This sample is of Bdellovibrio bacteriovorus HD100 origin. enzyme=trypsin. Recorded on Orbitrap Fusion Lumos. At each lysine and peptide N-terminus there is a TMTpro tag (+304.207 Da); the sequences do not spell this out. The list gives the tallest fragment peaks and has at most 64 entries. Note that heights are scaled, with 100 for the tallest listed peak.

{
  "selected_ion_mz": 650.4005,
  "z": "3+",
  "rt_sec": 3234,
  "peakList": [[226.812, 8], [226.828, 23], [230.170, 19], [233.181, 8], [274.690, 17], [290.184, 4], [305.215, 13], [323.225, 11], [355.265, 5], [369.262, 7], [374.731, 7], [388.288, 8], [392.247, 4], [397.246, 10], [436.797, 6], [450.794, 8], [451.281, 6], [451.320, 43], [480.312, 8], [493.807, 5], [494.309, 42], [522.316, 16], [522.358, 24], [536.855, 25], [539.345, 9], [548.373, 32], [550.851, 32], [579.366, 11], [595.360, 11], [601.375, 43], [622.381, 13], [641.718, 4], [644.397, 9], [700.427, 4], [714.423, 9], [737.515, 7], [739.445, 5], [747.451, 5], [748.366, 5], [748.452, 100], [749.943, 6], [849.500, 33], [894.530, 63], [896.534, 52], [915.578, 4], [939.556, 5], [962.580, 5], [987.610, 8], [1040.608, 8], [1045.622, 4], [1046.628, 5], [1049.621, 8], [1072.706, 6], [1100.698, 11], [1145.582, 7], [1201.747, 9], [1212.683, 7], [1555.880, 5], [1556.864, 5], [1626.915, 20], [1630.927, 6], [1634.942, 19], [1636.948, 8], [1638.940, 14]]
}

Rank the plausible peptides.
KYSITPEAK (0.99)

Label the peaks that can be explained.
m/z 305.215: cleaved tag
m/z 369.262: b_1^2+
m/z 374.731: y_4^2+
m/z 450.794: b_2^2+
m/z 451.320: y_1
m/z 494.309: b_3^2+
m/z 522.358: y_2
m/z 550.851: b_4^2+
m/z 601.375: b_5^2+
m/z 644.397: prec-H2O^3+
m/z 714.423: b_7^2+
m/z 737.515: b_1
m/z 748.452: y_4
m/z 749.943: b_8^2+
m/z 849.500: y_5
m/z 962.580: y_6
m/z 987.610: b_3
m/z 1049.621: y_7
m/z 1072.706: a_4
m/z 1100.698: b_4
m/z 1201.747: b_5
m/z 1212.683: y_8

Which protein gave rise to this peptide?
peptidylprolyl isomerase (ppiC, Q6MRQ6), residues 211 to 219.

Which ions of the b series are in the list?
b1, b2, b3, b4, b5, b7 and b8.